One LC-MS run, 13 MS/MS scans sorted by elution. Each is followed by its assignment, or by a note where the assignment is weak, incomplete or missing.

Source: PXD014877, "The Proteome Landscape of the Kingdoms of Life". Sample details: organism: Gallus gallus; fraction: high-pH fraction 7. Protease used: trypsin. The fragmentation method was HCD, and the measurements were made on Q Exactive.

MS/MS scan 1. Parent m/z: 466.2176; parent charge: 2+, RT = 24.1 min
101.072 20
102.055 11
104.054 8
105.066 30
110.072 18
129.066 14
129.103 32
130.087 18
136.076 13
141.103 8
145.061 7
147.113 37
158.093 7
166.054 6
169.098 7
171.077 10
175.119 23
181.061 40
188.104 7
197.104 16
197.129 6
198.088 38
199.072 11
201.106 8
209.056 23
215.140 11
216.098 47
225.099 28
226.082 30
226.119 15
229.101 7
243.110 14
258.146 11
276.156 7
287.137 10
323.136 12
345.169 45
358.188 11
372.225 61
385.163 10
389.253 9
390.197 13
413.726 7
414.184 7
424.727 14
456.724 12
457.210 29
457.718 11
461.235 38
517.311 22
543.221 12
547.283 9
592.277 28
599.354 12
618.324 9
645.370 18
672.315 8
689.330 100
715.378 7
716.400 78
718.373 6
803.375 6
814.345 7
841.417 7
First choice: QNPMANEK (confidence 99%)
Calculated monoisotopic mass: 930.4229 Da
Share of listed intensity explained: 42%
Order taken from the database: none
Fragment annotation: 101.072 [a1], 102.055 [immonium E], 104.054 [immonium M], 129.103 [y1-H2O], 130.087 [y1-NH3], 147.113 [y1], 225.099 [b2-H2O], 226.082 [b2-NH3], 243.110 [b2], 258.146 [y2-H2O], 276.156 [y2], 323.136 [b3-NH3], 345.169 [y6(2+)], 390.197 [y3], 414.184 [internal NPMA], 457.210 [precursor-H2O(2+)], 461.235 [y4], 543.221 [internal PMANE], 592.277 [y5], 689.330 [y6], 803.375 [y7]

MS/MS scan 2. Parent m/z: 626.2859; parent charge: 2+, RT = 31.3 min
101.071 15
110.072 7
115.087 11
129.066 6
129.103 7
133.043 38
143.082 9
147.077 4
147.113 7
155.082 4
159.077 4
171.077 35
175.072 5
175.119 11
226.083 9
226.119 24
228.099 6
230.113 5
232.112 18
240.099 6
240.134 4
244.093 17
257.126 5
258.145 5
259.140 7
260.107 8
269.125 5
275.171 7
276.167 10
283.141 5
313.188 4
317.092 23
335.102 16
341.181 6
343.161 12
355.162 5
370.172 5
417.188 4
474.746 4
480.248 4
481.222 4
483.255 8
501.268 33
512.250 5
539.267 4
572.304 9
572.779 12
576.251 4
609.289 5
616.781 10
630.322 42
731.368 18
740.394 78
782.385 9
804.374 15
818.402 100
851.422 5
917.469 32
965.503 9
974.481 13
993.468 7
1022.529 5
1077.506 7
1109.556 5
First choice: SSC(cam)VSTPQETR (confidence 98%)
Calculated monoisotopic mass: 1250.5561 Da
Share of listed intensity explained: 40%
Order taken from the database: P7-E9
Fragment annotation: 101.071 [immonium Q], 133.043 [immonium C(cam)], 147.077 [a2], 175.072 [b2], 175.119 [y1], 259.140 [y2-NH3], 276.167 [y2], 317.092 [b3-H2O], 335.102 [b3], 355.162 [internal PQE], 630.322 [y5], 731.368 [y6], 818.402 [y7], 917.469 [y8], 1077.506 [y9]

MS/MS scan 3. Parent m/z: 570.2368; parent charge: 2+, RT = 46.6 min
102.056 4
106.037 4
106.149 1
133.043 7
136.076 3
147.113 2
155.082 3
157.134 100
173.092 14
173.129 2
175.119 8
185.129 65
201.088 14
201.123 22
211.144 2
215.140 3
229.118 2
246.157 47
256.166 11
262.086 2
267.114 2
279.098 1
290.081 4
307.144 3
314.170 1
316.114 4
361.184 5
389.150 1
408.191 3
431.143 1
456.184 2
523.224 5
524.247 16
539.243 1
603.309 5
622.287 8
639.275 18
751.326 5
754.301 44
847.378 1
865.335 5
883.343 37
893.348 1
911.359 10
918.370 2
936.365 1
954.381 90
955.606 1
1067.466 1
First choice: DIC(cam)EVDTC(cam)K (confidence 90%)
Calculated monoisotopic mass: 1138.4635 Da
Share of listed intensity explained: 13%
Order taken from the database: D1-I2
Fragment annotation: 102.056 [immonium E], 133.043 [immonium C(cam)], 147.113 [y1], 201.123 [a2], 229.118 [b2], 307.144 [y2], 389.150 [b3], 408.191 [y3], 456.184 [y7(2+)], 523.224 [y4], 622.287 [y5], 751.326 [y6], 893.348 [y7-H2O], 911.359 [y7]

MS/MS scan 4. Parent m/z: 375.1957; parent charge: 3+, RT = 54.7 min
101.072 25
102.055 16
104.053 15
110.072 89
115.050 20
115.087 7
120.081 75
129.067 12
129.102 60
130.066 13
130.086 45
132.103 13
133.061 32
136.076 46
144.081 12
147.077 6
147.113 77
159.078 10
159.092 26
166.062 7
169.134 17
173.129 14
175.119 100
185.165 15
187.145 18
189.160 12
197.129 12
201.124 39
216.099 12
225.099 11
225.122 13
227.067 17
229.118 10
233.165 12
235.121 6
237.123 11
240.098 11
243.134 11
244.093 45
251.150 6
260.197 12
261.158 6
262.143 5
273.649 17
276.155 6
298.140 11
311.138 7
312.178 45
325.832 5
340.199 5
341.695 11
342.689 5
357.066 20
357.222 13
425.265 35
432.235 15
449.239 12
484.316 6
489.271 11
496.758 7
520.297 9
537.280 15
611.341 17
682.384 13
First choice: GGQQAAWLHR (confidence 90%)
Calculated monoisotopic mass: 1122.5683 Da
Share of listed intensity explained: 31%
Order taken from the database: Q3-A5
Fragment annotation: 101.072 [immonium Q], 110.072 [immonium H], 115.050 [b2], 159.092 [immonium W], 175.119 [y1], 225.099 [b3-H2O], 312.178 [y2], 341.695 [y5(2+)], 425.265 [y3], 496.758 [y8-NH3(2+)], 611.341 [y4], 682.384 [y5]

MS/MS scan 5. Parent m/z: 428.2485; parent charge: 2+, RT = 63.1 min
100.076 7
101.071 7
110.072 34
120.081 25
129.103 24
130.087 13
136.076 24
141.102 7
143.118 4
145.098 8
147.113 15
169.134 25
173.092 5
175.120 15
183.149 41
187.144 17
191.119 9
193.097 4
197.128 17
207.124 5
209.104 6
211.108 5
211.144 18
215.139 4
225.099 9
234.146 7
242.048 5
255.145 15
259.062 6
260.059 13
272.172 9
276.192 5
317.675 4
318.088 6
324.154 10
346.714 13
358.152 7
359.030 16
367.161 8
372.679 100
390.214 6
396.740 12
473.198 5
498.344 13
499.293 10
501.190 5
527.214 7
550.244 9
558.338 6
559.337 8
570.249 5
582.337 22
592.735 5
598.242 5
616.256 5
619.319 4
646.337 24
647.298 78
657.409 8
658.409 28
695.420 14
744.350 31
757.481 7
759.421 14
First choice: no reliable match

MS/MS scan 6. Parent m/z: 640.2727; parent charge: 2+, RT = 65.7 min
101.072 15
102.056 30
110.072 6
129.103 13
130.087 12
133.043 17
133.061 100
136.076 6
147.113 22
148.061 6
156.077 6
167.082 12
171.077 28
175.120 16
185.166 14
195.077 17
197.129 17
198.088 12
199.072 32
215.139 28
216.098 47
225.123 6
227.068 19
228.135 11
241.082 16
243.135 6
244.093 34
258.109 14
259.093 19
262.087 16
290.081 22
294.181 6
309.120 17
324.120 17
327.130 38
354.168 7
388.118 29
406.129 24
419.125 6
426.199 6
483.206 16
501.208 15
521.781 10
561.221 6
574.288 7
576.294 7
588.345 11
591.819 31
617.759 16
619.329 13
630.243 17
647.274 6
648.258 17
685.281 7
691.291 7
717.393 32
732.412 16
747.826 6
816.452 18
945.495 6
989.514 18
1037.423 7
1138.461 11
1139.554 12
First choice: EIEEM(ox)LQEEN (confidence 50%)
Fragment annotation: 101.072 [immonium Q], 102.056 [a1], 133.061 [y1], 215.139 [a2], 225.123 [b2-H2O], 243.135 [b2], 244.093 [y2-H2O], 354.168 [b3-H2O], 388.118 [internal EEM(ox)-H2O], 406.129 [internal EEM(ox)], 483.206 [b4-H2O], 630.243 [b5-H2O], 648.258 [b5], 1037.423 [y8]

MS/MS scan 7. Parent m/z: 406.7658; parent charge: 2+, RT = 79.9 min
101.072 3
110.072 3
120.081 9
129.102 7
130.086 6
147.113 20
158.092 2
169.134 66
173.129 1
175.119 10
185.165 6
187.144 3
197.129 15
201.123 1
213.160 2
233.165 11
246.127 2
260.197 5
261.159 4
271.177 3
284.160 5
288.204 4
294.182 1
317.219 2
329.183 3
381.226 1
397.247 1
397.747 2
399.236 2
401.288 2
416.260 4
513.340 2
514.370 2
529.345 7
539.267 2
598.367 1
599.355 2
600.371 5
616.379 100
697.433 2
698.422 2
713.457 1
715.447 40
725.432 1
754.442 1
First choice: VLSPVLGK (confidence 85%)
Calculated monoisotopic mass: 811.5167 Da
Share of listed intensity explained: 14%
Order taken from the database: L6-G7
Fragment annotation: 129.102 [y1-H2O], 130.086 [y1-NH3], 147.113 [y1], 185.165 [a2], 213.160 [b2], 317.219 [y3], 397.247 [b4], 513.340 [y5], 600.371 [y6], 713.457 [y7]

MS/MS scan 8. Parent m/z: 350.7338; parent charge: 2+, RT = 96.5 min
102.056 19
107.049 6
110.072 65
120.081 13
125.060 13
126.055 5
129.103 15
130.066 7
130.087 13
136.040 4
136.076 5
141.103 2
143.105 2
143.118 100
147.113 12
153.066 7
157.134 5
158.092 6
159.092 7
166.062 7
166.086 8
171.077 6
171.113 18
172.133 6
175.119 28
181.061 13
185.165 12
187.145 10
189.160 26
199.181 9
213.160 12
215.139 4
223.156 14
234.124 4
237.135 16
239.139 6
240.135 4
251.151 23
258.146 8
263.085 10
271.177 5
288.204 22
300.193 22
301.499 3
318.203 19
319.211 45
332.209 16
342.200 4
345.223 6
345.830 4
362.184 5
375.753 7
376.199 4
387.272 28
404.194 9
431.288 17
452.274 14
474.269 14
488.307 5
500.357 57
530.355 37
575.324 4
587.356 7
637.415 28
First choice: none found

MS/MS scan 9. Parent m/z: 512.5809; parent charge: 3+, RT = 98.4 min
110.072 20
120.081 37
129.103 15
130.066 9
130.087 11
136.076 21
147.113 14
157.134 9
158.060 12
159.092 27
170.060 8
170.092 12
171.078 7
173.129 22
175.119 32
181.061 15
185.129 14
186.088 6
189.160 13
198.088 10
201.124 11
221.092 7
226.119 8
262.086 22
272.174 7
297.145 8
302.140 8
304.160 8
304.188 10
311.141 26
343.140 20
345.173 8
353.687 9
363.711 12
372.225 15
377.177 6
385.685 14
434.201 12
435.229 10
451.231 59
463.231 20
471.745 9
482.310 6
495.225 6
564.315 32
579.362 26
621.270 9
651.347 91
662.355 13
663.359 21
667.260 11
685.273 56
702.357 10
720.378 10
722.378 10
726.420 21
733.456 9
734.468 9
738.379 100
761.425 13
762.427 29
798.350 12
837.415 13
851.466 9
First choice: no peptide assigned

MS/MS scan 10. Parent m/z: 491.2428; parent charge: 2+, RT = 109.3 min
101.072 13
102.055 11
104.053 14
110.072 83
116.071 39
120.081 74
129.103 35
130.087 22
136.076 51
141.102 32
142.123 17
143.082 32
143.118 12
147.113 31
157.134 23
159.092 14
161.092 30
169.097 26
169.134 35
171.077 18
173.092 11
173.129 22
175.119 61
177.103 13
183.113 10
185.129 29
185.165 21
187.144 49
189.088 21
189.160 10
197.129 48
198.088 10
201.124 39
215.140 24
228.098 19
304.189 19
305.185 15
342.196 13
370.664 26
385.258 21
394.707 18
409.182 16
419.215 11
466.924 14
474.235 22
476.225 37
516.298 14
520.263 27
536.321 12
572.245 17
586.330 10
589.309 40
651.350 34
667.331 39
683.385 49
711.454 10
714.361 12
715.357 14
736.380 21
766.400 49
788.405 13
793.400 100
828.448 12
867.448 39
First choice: STGFLWDR (confidence 90%)
Calculated monoisotopic mass: 980.4716 Da
Share of listed intensity explained: 25%
Order taken from the database: S1-T2, W6-D7
Fragment annotation: 120.081 [immonium F], 159.092 [immonium W], 161.092 [a2], 171.077 [b2-H2O], 175.119 [y1], 189.088 [b2], 228.098 [b3-H2O], 476.225 [y3], 589.309 [y4], 736.380 [y5], 793.400 [y6]

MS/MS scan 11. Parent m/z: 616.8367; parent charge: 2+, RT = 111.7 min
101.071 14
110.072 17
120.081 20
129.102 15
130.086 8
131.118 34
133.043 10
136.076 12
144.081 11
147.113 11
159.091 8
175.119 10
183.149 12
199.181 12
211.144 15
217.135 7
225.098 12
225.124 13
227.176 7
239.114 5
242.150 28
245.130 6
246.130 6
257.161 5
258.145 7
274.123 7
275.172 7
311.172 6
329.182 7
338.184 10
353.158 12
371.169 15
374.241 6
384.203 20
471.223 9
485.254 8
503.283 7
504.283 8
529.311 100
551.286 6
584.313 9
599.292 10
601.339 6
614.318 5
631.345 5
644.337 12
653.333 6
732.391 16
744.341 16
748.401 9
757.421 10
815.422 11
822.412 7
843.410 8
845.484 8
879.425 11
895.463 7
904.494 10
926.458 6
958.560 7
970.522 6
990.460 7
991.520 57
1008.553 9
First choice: LQSFLDPGVTR (confidence 95%)
Calculated monoisotopic mass: 1231.6561 Da
Share of listed intensity explained: 38%
Order taken from the database: L1-Q2, P7-T10
Fragment annotation: 101.071 [immonium Q], 120.081 [immonium F], 175.119 [y1], 225.124 [b2-NH3], 242.150 [b2], 258.145 [internal GVT], 311.172 [b3-H2O], 329.182 [b3], 529.311 [y5], 551.286 [y10-H2O(2+)], 644.337 [y6], 757.421 [y7], 904.494 [y8], 991.520 [y9]
Apparently also in the isolation window: LPLMEC(cam)VQM(ox)TQEVQK/3 at m/z 617.30, with 147.113 [y1], 211.144 [b2], 275.172 [y2], 374.241 [y3], 503.283 [y4], 584.313 [b5], 631.345 [y5], 732.391 [y6], 744.341 [b6], 843.410 [b7], 879.425 [y7]

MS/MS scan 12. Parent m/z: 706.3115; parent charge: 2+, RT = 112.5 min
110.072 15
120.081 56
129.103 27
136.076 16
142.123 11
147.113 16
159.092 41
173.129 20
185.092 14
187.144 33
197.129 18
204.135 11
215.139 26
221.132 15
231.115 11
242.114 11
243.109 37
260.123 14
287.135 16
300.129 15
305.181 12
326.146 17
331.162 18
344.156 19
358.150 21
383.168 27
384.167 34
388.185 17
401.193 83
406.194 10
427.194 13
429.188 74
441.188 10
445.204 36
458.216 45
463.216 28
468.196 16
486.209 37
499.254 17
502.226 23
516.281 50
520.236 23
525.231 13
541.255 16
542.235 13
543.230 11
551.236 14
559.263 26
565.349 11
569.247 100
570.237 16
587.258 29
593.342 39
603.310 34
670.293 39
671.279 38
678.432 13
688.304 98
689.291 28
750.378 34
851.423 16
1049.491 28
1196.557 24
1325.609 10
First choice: unassigned

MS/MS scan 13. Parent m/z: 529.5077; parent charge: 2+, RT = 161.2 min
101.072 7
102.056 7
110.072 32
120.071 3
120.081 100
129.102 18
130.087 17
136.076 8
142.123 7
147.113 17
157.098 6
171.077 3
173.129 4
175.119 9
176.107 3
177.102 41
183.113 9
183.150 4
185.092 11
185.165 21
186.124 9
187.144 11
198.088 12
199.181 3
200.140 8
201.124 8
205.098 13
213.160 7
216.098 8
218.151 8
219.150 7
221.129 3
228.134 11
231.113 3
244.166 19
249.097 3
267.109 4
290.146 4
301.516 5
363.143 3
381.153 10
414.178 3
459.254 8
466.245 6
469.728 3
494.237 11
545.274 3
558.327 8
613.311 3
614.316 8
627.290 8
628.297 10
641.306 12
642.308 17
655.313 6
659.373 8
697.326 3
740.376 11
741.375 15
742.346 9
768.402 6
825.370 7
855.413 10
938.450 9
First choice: none found